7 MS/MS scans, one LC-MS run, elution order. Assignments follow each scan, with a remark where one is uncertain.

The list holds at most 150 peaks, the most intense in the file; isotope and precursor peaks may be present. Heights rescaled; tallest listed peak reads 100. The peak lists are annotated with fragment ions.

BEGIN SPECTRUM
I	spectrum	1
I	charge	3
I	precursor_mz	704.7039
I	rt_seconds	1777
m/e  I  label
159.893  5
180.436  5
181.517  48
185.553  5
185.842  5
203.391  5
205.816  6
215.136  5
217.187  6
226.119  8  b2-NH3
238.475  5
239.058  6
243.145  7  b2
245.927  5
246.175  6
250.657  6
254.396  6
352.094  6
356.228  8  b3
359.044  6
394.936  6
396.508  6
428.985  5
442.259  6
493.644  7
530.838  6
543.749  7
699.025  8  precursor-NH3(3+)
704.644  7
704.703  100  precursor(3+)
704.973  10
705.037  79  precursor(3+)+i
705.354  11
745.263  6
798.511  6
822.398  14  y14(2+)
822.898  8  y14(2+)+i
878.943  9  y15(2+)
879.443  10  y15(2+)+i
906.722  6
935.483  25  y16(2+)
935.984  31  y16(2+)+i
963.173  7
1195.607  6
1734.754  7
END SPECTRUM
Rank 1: NKLIVDHPDIFKDEATEK
Match confidence: 60%

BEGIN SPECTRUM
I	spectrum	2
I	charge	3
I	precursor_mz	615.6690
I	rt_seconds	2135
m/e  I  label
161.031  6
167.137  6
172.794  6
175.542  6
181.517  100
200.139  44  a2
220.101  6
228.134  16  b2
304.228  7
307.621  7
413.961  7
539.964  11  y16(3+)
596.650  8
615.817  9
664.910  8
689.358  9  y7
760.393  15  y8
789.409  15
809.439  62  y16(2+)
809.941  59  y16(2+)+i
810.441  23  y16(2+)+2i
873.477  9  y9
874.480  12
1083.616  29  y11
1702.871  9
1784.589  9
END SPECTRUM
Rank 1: NIPATHQPLIADATAGVR
Match confidence: 90%
Precursor mass error: -2.9 ppm
Cleavages seen: 5 of 17
Order not shown by the fragments: N1-I2, P3-Q7, P8-L9, D12-R18

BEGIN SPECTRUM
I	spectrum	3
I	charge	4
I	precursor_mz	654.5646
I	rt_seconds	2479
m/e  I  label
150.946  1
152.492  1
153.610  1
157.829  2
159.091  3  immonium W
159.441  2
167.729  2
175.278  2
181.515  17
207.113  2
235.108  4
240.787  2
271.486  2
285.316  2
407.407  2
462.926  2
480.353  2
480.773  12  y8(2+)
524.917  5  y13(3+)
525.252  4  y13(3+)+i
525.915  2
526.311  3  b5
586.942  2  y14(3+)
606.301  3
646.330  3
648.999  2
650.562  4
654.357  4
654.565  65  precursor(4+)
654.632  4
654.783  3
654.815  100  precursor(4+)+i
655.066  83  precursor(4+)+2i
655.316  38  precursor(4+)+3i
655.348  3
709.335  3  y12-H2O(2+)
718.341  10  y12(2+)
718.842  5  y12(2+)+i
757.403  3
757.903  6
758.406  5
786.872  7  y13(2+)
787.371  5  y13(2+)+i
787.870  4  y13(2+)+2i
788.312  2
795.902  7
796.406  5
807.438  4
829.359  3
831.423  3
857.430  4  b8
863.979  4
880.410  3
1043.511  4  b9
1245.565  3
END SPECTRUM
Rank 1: RQGALEMAWHEC[+57.0215]ADVFRPTGQR
Match confidence: 90%
Precursor mass error: +0.4 ppm
Cleavages seen: 5 of 21
Order not shown by the fragments: R1-L5, E6-A8, E11-D14, V15-R22

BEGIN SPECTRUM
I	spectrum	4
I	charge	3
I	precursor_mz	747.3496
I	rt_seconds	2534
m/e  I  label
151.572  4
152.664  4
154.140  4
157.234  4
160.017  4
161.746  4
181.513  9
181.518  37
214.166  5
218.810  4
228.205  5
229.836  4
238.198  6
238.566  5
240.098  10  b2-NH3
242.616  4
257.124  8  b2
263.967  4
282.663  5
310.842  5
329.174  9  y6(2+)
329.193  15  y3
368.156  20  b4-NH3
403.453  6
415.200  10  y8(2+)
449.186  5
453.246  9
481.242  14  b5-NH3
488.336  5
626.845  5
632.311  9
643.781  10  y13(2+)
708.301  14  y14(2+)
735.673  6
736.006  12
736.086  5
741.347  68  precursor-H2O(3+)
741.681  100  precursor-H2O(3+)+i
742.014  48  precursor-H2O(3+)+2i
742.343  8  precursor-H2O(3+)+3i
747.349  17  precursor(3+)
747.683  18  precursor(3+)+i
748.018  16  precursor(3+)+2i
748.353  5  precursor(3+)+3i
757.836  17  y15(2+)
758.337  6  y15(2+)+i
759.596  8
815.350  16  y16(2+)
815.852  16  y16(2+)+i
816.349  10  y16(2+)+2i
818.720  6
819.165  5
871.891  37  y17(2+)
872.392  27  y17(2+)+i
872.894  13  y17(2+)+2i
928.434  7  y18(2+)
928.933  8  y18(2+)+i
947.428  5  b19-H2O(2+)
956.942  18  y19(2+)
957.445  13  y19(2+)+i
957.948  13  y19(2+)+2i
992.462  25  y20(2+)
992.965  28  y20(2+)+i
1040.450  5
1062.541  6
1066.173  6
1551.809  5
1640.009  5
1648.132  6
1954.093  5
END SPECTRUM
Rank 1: QQAGLLDVEMGGPDGDGRDGPR
Match confidence: 99%
Precursor mass error: -0.8 ppm
Cleavages seen: 11 of 21
Order not shown by the fragments: M10-D14, G15-D16, G17-D19, G20-R22

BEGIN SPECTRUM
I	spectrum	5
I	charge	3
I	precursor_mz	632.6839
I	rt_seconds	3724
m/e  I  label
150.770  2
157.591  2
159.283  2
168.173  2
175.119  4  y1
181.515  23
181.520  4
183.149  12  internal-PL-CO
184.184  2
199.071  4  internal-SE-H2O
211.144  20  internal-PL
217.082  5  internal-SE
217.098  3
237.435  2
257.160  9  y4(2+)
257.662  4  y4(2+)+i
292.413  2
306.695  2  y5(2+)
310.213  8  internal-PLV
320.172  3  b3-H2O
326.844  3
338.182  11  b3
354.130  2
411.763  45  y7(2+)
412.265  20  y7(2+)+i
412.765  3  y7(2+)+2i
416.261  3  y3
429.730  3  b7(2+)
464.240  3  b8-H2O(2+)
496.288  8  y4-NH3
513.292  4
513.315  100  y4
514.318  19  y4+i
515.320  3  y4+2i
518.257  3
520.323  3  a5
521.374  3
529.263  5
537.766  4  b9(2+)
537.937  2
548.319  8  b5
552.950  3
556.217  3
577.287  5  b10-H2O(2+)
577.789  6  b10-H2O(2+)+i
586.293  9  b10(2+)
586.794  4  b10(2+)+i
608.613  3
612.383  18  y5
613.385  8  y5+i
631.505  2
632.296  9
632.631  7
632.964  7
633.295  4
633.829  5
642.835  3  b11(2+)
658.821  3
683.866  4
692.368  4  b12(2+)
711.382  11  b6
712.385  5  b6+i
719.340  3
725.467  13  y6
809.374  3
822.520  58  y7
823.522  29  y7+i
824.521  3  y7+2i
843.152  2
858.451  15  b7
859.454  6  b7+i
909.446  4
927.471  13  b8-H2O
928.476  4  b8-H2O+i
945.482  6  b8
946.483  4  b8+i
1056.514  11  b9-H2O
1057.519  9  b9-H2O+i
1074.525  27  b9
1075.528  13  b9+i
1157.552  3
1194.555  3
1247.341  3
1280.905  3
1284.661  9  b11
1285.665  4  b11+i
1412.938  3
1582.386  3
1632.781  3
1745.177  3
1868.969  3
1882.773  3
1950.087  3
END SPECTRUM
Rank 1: SLHPLYFSEPLVPQLR
Match confidence: 99%
Precursor mass error: -0.3 ppm
Cleavages seen: 11 of 15
Order not shown by the fragments: S1-H3, P4-L5, Q14-L15

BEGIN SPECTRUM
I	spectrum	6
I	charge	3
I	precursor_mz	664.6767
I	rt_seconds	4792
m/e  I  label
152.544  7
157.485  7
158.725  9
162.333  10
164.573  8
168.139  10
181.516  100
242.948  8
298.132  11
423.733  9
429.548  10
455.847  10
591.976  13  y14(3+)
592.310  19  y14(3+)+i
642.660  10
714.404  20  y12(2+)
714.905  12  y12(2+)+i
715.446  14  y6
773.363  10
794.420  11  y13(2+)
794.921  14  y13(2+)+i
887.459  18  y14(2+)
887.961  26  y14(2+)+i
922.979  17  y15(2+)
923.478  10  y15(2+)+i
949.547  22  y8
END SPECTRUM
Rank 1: FAWC[+57.0215]LVEHSFLNTLVR
Match confidence: 90%
Precursor mass error: -0.2 ppm
Cleavages seen: 6 of 15
Order not shown by the fragments: L5-H8, S9-F10, L11-R16

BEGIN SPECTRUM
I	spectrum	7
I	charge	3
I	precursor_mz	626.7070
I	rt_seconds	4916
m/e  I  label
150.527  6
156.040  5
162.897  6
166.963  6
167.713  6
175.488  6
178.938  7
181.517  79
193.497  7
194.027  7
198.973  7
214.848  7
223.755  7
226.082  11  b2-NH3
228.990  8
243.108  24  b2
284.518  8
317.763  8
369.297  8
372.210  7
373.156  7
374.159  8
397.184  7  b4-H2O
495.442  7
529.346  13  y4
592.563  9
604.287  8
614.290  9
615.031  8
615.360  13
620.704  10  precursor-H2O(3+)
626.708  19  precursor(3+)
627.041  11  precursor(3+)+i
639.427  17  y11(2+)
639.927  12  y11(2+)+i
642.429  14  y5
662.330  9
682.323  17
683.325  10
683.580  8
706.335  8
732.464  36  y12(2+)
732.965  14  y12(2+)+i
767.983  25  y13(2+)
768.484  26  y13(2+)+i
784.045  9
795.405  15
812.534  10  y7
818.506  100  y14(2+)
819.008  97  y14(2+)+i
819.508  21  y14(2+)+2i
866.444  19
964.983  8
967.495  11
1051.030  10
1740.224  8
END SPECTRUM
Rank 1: NQTAWRPVLGILQLLR
Match confidence: 90%
Precursor mass error: -0.4 ppm
Cleavages seen: 7 of 15
Order not shown by the fragments: N1-Q2, R6-L9, G10-I11, Q13-R16

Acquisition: The sample comes from Chlamydomonas reinhardtii. Sample conditions: strain: CC-4422 (dhc1b-3, mt+); genotype: dhc1b-3 temperature-sensitive dynein-2 heavy chain mutant; material: cilia; treatment: 34 °C for 10 hours, in situ DSSO cross-linking; medium: Tris-acetate-phosphate (TAP); extract: DSSO cross-linked peptides, size exclusion chromatography fraction; fraction: SEC C4. Digestion protease: trypsin. Which instrument? Orbitrap Eclipse.